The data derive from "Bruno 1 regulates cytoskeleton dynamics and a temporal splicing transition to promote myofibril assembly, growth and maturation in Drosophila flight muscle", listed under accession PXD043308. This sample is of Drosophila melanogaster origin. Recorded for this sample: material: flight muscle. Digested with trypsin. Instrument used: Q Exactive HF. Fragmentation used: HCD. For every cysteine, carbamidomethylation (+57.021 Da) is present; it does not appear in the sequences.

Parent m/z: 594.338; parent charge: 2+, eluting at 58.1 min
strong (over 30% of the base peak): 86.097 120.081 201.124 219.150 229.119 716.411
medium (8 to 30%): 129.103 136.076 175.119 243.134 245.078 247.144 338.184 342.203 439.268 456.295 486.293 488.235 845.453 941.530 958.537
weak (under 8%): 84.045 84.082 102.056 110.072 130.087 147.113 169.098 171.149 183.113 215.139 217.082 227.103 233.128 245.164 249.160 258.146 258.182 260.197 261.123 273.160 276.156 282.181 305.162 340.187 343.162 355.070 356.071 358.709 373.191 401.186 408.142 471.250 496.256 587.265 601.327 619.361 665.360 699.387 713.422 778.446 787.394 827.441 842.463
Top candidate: FVVENLPELK (99%)
Elemental formula: C56H90N12O16; Monoisotopic mass: 1186.6598 Da; Bond coverage: 6 of 9; Neutral mass: 1186.661 Da; Order not fixed by the main ion series: F1-V2, N5-L6, P7-E8
Peak annotations: 86.097 immonium L/I, 120.081 immonium F, 219.150 a2, 486.293 y4, 941.530 y8, 247.144 b2, 129.103 y1-H2O, 842.463 y7, 147.113 y1, 260.197 y2, 84.082 immonium K-NH3, 713.422 y6, 130.087 y1-NH3, 340.187 internal LPE, 343.162 internal VEN, 102.056 immonium E, 84.045 immonium E-H2O
Further peaks fit a co-eluting peptide: DLLEPYPALR/2 at m/z 593.83, with 175.119 y1, 229.119 b2, 342.203 b3, 456.295 y4, 619.361 y5, 716.411 y6, 845.453 y7, 958.537 y8